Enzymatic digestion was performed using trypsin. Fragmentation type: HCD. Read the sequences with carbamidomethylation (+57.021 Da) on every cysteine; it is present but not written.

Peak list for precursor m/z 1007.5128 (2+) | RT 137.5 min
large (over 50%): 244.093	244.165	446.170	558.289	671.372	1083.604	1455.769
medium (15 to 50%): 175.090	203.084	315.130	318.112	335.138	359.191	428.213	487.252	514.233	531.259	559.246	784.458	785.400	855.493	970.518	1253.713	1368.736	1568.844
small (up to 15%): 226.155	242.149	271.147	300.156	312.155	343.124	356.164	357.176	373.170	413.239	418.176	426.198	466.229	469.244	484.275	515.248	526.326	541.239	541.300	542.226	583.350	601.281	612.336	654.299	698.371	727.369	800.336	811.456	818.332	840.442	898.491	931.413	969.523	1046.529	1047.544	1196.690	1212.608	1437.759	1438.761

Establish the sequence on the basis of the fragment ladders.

The precursor m/z of 1007.5128 at charge 2+ translates to a neutral mass of 2013.011 Da.

The y ladder begins at 19.018 (water plus a proton) and is read from the C-terminus:
y2 244.165: +225.147 = maybe K + P; order not shown
y3 359.191: +115.026 = D
y4 487.252: +128.061 = Q
y5 558.289: +71.037 = A
y6 671.372: +113.083 = L/I
y7 784.458: +113.086 = L/I
y8 855.493: +71.035 = A
y9 970.518: +115.025 = D
y10 1083.604: +113.086 = L/I
y11 1196.690: +113.086 = L/I
y12 1253.713: +57.023 = G
y13 1368.736: +115.023 = D
y14 1455.769: +87.033 = S
y15 1568.844: +113.075 = L/I
Subtracting the last y ion from MH+: 445.17 = an open gap

The b series goes from the N-terminus, and its starting value is a proton (1.007):
b2 203.084: +202.077 = maybe A + M, or D + S, or T + T; order not shown
b3 318.112: +115.028 = D
b4 446.170: +128.058 = Q
b? 818.332: +372.162 = possibly W + W
b? 931.413: +113.081 = L/I

What the steps support is {202.077}DQLSDGLLDALLAQD{225.147}; they leave the rest open. Leu and Ile weigh the same, so both are written L.

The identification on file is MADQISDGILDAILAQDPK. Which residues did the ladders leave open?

202.077: MA, 202.078 by calculation
225.147: PK, 225.148 by calculation
Calculated mass 2013.009 Da; observed 2013.011 Da.

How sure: 99%
Peak assignments: 175.090 = a2 | 203.084 = b2 | 226.155 = y2-H2O | 242.149 = int(QI) | 244.093 = int(DQ) | 244.165 = y2 | 300.156 = int(LDA) | 315.130 = int(ADQ) | 318.112 = b3 | 357.176 = int(DQI) | 359.191 = y3 | 373.170 = int(ISDG) | 413.239 = int(ILDA) | 418.176 = a4 | 428.213 = int(ADQI) | 446.170 = b4 | 469.244 = y4-H2O | 487.252 = y4 | 541.239 = b5-H2O | 542.226 = b5-NH3 | 558.289 = y5 | 671.372 = y6 | 784.458 = y7 | 818.332 = b8 | 840.442 = y16-NH3++ | 855.493 = y8 | 931.413 = b9 | 970.518 = y9 | 1083.604 = y10 | 1196.690 = y11 | 1253.713 = y12 | 1368.736 = y13 | 1437.759 = y14-H2O | 1438.761 = y14-H2O isotope | 1455.769 = y14 | 1568.844 = y15